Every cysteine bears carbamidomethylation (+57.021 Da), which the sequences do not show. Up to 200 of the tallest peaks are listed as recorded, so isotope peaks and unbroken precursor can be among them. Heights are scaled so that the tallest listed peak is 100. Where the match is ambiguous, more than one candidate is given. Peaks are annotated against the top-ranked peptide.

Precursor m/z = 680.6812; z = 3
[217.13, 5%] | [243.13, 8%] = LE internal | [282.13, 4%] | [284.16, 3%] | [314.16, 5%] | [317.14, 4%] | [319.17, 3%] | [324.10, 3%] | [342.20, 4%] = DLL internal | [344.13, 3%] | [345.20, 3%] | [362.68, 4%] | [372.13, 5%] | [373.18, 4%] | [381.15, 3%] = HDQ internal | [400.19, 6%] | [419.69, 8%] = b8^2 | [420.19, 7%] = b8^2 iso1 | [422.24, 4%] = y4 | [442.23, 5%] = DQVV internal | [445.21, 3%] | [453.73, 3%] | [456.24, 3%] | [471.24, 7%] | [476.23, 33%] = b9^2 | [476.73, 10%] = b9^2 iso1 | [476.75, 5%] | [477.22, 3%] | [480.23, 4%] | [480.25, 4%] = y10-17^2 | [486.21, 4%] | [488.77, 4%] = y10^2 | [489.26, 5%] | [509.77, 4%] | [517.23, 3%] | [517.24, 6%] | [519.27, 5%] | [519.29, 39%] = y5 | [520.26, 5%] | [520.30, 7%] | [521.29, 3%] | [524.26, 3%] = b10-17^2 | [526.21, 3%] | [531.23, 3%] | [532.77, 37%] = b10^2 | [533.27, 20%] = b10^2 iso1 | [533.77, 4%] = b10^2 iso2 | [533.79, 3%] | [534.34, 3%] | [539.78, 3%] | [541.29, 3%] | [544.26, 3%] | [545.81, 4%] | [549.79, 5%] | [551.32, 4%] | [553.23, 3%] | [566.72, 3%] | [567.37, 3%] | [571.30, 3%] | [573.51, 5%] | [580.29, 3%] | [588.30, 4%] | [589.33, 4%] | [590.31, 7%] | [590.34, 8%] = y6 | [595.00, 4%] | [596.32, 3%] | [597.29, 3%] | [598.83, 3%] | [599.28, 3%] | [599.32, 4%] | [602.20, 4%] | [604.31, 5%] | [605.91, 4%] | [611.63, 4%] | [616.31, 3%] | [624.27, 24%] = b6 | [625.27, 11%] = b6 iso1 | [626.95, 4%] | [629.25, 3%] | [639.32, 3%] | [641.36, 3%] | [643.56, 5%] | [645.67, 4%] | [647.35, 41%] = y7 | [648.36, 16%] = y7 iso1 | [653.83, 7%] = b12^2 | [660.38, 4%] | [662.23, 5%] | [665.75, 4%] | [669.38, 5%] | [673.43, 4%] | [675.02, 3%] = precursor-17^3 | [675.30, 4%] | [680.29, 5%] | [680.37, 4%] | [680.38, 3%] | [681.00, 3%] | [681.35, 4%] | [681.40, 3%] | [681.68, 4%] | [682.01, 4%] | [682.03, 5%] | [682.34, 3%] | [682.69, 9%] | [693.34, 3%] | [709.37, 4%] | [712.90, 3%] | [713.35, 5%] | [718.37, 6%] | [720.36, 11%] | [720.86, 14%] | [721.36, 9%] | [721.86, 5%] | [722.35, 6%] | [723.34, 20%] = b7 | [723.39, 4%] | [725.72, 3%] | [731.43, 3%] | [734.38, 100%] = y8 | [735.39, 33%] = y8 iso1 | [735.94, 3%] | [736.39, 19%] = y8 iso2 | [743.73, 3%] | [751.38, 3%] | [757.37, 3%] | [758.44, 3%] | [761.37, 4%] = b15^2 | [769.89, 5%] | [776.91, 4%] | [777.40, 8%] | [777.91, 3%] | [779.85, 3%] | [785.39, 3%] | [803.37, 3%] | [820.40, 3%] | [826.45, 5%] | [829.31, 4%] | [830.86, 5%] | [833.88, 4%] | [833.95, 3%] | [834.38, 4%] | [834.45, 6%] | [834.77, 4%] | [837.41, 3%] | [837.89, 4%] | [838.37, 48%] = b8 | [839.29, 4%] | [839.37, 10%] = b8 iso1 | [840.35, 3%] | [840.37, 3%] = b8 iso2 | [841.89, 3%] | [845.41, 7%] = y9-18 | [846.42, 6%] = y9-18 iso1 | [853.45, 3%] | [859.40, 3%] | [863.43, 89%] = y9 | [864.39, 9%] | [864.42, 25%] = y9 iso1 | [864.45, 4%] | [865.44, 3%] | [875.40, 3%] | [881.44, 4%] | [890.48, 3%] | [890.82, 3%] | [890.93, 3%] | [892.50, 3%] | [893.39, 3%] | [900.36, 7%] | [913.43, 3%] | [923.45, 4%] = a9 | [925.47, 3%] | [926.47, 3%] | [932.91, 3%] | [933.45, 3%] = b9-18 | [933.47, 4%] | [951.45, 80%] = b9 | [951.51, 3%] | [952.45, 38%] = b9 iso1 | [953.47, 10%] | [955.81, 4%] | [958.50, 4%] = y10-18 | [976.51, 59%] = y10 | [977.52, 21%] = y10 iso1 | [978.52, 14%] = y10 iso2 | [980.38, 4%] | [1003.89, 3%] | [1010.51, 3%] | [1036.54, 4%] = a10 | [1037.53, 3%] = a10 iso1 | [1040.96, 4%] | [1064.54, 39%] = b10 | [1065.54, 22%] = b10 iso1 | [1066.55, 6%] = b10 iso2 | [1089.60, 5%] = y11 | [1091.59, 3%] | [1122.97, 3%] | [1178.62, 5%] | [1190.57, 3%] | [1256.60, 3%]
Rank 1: SGHDQVVDLLLESGAPFGAK
Match probability: 99%
Molecular formula: C90H142N24O30
Calculated mass: 2039.0324 Da
Precursor mass error: -5.2 ppm
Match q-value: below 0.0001
Observed mass: 2039.022 Da
Stretches of unproven order: S1-V6, F17-K20

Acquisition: The sample comes from Adineta vaga. Conditions of this sample: material: whole animal soluble protein extract. Digestion was done with trypsin. Measurements were performed with timsTOF Pro as the instrument.